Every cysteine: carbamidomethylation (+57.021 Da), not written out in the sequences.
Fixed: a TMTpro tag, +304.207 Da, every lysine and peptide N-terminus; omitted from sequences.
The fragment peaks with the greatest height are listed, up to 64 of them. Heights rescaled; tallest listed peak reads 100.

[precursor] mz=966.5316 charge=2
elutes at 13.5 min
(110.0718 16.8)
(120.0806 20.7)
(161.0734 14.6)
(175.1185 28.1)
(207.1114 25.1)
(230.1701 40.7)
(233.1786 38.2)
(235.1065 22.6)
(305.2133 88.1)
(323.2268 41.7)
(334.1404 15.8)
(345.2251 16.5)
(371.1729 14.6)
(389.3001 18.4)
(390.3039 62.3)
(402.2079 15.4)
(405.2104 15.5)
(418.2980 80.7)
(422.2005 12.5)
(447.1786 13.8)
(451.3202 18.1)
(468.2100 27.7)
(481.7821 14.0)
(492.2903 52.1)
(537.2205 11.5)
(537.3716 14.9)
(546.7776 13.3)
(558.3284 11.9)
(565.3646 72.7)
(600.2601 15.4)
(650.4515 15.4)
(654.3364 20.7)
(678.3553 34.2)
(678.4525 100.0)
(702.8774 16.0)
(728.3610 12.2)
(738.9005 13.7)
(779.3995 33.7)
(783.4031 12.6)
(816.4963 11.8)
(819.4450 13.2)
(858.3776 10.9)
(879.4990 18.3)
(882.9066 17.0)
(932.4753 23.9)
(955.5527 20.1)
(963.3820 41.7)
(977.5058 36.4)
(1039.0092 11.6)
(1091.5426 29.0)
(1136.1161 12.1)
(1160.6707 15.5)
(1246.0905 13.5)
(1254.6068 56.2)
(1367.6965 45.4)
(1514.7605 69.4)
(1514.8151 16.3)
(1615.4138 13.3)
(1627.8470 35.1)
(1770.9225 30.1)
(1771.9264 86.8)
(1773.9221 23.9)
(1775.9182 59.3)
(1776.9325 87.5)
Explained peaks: b3 678.45, cleaved tag 305.21, b1 418.30, b2 565.36, y13 1514.76, a1 390.30, y11 1254.61, y4 492.29, y12 1367.70, y9 977.51, y6 678.36, y7 779.40, y10 1091.54, y1 175.12, Imm-F 120.08, b5 955.55, y3 345.23, int GEF 334.14, a3 650.45, a2 537.37
Top hit: LFIYNPTTGEFLGR
Estimated confidence: 99%
Modifications: only the fixed ones
Molecular formula: C85[13C]7H139N19[15N]2O24
Precursor error: +0.5 ppm
Backbone bonds with an ion: 10 of 13
Protein's organism: Homo sapiens
Precursor neutral mass: 1931.049 Da
Order not fixed by the main ion series: P6-T7, G9-E10, L12-G13

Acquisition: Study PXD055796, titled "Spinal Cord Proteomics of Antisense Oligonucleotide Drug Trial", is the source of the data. Sample from Homo sapiens. The sample: run type: fraction series; material: spinal cord tissue; extract: high-pH reversed-phase peptide fraction; fraction: 28. Digest: trypsin. Fragmentation by HCD; spectra measured on Orbitrap Astral.